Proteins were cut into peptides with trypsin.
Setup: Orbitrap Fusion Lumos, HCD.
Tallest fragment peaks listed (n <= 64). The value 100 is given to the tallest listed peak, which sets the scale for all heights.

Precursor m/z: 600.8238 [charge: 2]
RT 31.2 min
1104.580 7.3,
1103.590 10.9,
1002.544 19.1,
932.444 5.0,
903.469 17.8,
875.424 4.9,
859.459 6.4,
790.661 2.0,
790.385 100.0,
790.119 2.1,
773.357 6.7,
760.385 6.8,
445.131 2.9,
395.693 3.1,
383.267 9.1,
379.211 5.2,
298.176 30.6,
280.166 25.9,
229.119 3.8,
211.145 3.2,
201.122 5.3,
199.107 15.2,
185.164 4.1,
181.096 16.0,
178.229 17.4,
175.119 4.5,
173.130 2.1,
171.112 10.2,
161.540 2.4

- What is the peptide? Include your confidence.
  PTVIPNAEGFR - near certain

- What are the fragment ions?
  171.112  a2
173.130  internal-TV-CO
175.119  y1
181.096  b2-H2O
199.107  b2
201.122  internal-TV
211.145  internal-IP
280.166  b3-H2O
298.176  b3
379.211  y3
395.693  y7^2
773.357  y7-NH3
790.385  y7
903.469  y8
1002.544  y9
1103.590  y10